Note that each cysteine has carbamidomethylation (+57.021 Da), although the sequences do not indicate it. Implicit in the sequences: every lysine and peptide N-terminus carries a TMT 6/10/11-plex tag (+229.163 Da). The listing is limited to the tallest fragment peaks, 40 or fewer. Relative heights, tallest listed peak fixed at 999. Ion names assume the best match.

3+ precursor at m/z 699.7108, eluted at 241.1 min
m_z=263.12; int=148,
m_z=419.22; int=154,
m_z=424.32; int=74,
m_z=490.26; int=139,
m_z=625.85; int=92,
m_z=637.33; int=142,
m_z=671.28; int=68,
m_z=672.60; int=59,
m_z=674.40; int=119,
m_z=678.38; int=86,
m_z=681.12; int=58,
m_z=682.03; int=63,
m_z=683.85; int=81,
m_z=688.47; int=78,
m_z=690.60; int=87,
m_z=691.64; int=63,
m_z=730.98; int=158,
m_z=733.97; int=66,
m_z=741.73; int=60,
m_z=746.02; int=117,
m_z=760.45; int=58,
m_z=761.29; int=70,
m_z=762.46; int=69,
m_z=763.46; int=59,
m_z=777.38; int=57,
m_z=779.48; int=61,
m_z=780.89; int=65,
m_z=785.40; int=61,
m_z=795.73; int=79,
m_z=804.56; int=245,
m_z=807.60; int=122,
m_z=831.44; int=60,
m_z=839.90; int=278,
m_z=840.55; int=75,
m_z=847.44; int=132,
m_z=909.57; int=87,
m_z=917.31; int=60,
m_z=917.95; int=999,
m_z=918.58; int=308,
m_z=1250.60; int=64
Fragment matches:
- 263.12: y2
- 419.22: y3
- 490.26: y4
- 637.33: y5
- 847.44: y7
- 424.32: y7++
- 678.38: b4
- 779.48: b5
- 1250.60: b9
- 625.85: b9++
- 674.40: b10++
- 730.98: b11++
- 804.56: b12++
- 839.90: b13++
- 917.95: b14++
Ranking:
  TIFSTLENDPLFARPF: fairly confident
Molecular formula: C96[13C]4H150N21[15N]O27
Theoretical neutral mass: 2096.1145 Da
Matched intensity: 59%
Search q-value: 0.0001
Protein match: Peroxisomal acyl-coenzyme A oxidase 3 (Acox3, Q63448)

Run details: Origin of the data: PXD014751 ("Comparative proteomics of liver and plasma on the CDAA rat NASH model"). Origin (species): Rattus norvegicus. The sample: strain: Han Wistar (RjHan:WI); time: 12 weeks on diet; diet: CDAA and CSAA animals mixed in one TMT plex. Digestion: trypsin. Data were collected with CID fragmentation on Orbitrap Fusion Lumos. The fragment scans are low resolution (about ±0.5 m/z).